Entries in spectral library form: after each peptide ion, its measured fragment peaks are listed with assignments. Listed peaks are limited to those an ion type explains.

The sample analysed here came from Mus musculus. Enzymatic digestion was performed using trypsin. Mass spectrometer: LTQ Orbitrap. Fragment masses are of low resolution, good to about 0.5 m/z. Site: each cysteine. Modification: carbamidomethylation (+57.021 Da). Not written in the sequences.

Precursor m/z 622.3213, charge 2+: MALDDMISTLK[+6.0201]
203.1 / 22.09 = b2 | 316.1 / 22.31 = b3 | 367.2 / 7.43 = y3 | 431.4 / 12.30 = b4 | 454.3 / 62.79 = y4 | 521.4 / 24.91 = y9++ | 546.4 / 18.35 = b5 | 613.6 / 32.28 = parent-H2O++
698.7 / 25.73 = y6 | 762.5 / 7.64 = a7 | 790.5 / 38.57 = b7 | 813.6 / 40.41 = y7 | 877.3 / 6.94 = b8 | 928.7 / 91.94 = y8 | 1041.9 / 100.00 = y9 | 1112.6 / 25.51 = y10
Est. probability: 0.99

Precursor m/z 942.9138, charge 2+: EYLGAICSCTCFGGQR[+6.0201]
423.1 / 12.35 = y4 | 516.2 / 25.03 = b5-H2O | 534.1 / 9.83 = b5 | 570.1 / 15.08 = y5 | 619.8 / 8.56 = y10++ | 629.1 / 20.41 = b6-H2O | 730.5 / 24.05 = y6 | 740.0 / 43.81 = y13++
796.8 / 32.79 = y14++ | 831.3 / 13.17 = y7 | 1078.1 / 68.84 = y9 | 1221.3 / 11.69 = y10-NH3 | 1238.3 / 100.00 = y10 | 1239.5 / 7.96 = y10 isotope | 1315.5 / 13.24 = b11 | 1351.5 / 11.18 = y11
Est. probability: 0.99

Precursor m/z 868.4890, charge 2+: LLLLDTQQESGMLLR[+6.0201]
294.4 / 6.84 = y2 | 407.4 / 15.92 = y3 | 538.4 / 9.69 = y4 | 578.4 / 10.07 = y5-NH3 | 595.6 / 20.20 = y5 | 682.5 / 30.56 = y6 | 683.5 / 6.64 = y6 isotope | 699.2 / 11.55 = y12++
755.7 / 34.95 = y13++ | 811.7 / 28.16 = y7 | 859.4 / 100.00 = parent-H2O++ | 939.6 / 28.39 = y8 | 1067.7 / 15.85 = y9 | 1141.6 / 11.85 = b10 | 1142.7 / 5.92 = b10 isotope | 1168.8 / 20.23 = y10
1169.7 / 9.21 = y10 isotope | 1265.7 / 11.77 = y11-H2O | 1283.7 / 53.83 = y11 | 1284.7 / 17.72 = y11 isotope | 1329.6 / 16.59 = b12 | 1396.9 / 13.76 = y12 | 1397.9 / 6.47 = y12 isotope | 1442.8 / 18.54 = b13
1555.9 / 27.31 = b14 | 1556.8 / 16.41 = b14 isotope
Est. probability: 0.99

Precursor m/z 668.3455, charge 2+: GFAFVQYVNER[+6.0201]
276.0 / 14.05 = b3 | 395.2 / 10.07 = a4 | 423.2 / 12.90 = b4 | 424.3 / 50.59 = y3 | 457.4 / 5.47 = y7++ | 522.1 / 42.99 = b5 | 530.7 / 12.21 = y8++ | 566.3 / 20.67 = y9++
622.3 / 5.57 = a6 | 686.4 / 61.43 = y5 | 687.5 / 6.77 = y5 isotope | 813.3 / 30.30 = b7 | 814.4 / 100.00 = y6 | 913.5 / 56.45 = y7 | 1009.4 / 7.62 = b9-NH3 | 1026.4 / 10.28 = b9
1060.5 / 29.66 = y8 | 1131.5 / 14.64 = y9
Est. probability: 0.99